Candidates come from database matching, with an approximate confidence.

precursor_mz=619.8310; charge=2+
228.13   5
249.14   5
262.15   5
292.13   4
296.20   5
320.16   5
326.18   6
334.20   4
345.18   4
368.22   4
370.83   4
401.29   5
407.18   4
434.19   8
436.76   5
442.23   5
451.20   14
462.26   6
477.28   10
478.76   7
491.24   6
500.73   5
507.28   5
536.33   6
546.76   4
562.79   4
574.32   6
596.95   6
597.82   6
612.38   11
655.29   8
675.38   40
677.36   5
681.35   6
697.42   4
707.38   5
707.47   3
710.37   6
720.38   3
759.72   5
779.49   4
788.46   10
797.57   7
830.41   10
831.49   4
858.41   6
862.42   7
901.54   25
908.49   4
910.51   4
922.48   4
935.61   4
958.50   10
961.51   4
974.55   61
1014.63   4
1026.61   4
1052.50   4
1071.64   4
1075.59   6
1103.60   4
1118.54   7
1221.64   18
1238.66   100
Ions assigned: 675.38 (y4); 788.46 (y5 +I); 974.55 (y6 +W); 1075.59 (y7 +T); 451.20 (b3 +YTW); 1238.66 (parent)
First choice: YTWIKQWK[hydroxyisobutyryl]
Reliability: 0.45
Competing matches: YTWIK[hydroxyisobutyryl]QWK (0.40)
These differ only in where the modification sits.
Organism: Mus musculus
Neutral mass: 1237.647 Da

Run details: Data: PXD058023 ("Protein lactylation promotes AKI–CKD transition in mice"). This sample is of Mus musculus origin. Sample details: material: kidney. For digestion, trypsin was used. MS used: timsTOF Pro. Fragment peaks have been charge-reduced to 1+ wherever their charge could be determined.